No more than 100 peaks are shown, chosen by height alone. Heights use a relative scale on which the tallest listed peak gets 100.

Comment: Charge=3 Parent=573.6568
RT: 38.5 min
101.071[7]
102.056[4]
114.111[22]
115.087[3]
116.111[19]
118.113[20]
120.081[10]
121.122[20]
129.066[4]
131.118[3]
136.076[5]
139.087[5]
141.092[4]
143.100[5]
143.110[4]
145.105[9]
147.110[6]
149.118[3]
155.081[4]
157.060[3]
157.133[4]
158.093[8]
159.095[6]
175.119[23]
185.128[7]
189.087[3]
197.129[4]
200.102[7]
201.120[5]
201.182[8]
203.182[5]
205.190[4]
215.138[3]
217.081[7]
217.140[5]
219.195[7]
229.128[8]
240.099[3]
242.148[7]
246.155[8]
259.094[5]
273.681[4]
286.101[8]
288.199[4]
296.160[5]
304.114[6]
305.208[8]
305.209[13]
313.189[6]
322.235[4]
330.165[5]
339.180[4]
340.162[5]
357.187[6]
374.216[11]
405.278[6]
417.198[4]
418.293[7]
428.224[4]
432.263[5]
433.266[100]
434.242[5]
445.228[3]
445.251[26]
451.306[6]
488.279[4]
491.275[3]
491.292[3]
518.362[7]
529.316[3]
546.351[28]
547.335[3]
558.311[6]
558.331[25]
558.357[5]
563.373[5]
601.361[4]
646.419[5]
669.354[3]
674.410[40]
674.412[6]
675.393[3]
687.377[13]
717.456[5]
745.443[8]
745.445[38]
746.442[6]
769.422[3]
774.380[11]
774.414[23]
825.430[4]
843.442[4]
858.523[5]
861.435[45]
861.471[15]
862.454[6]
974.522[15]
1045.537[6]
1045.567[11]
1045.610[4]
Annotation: 175.119 [y1], 246.155 [y2], 374.216 [y3], 445.251 [y4], 558.331 [y5], 687.377 [y6], 774.414 [y7], 861.435 [y8], 974.522 [y9], 1045.567 [y10], 433.266 [b1], 546.351 [b2], 674.412 [b3], 745.445 [b4], 858.523 [b5], 158.093 [y1-NH3], 229.128 [y2-NH3], 357.187 [y3-NH3], 428.224 [y4-NH3], 669.354 [y6-H2O], 843.442 [y8-H2O], 405.278 [a1], 518.362 [a2], 646.419 [a3], 717.456 [a4], 157.133 [internal-AL-CO], 185.128 [internal-AL], 189.087 [internal-SE-CO], 200.102 [internal-QA], 217.081 [internal-SE], 242.148 [internal-LQ], 286.101 [internal-SSE-H2O], 304.114 [internal-SSE], 313.189 [internal-LQA], 330.165 [internal-SEL], 417.198 [internal-LSSE], 101.071 [Q immonium], 102.056 [E immonium], 114.111 [reporter], 116.111 [reporter], 118.113 [reporter], 121.122 [reporter]
Call: [iTRAQ8plex]-QLQALSSELAQAR - 0.99
Modified residues: an iTRAQ 8-plex tag on the N-terminus
Theoretical neutral mass: 1717.9630 Da
Protein: FERM domain-containing protein (RDX, A0ABI7XKC6)
Position in protein: 527-539
Observed mass: 1717.949 Da
Residues the ladder does not order: none

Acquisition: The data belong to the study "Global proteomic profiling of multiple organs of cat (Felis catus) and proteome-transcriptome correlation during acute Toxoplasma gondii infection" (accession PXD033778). The biological material was derived from Felis catus. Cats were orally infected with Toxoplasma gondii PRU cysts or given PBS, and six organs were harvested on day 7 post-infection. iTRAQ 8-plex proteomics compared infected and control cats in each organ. Conditions of this sample: time: 7 days post-infection. Digestion of the proteins employed trypsin. The data come from TripleTOF 5600.